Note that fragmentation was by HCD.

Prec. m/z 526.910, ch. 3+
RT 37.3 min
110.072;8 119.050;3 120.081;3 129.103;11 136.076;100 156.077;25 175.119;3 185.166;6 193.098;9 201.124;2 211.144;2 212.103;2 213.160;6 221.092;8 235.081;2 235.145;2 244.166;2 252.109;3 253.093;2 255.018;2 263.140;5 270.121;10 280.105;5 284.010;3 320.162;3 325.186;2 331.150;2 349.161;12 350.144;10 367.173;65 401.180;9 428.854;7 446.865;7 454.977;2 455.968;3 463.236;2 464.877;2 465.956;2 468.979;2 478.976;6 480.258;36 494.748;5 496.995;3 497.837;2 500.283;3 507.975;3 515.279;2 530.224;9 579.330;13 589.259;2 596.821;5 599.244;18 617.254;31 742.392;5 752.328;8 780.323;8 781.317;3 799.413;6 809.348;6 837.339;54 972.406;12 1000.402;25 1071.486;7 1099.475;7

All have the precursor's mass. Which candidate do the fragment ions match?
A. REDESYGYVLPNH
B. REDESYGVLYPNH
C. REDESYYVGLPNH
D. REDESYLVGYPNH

The answer is A. Matched b and y ion counts: 14 for A, 10 for B, 10 for C and 8 for D.

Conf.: 99%
Annotated peaks: Y immonium (136.076) | y3 (367.173) | b7 (837.339) | y4 (480.258) | b5 (617.254) | y1 (156.077) | b8 (1000.402) | b5-H2O (599.244) | y5 (579.330) | y3-H2O (349.161) | a8 (972.406) | y3-NH3 (350.144) | y2 (270.121) | internal-YG-CO (193.098) | b3 (401.180) | b4 (530.224) | internal-YG (221.092) | b6 (780.323) | H immonium (110.072) | a6 (752.328) | b9 (1099.475) | internal-VL-CO (185.166) | a7 (809.348) | y7 (799.413) | internal-VL (213.160) | internal-YV (263.140) | y6 (742.392) | y2-H2O (252.109) | internal-GYV (320.162) | internal-YV-CO (235.145) | internal-LPN (325.186) | y4-NH3 (463.236) | a5 (589.259) | y2-NH3 (253.093) | internal-LP (211.144) | internal-PN (212.103)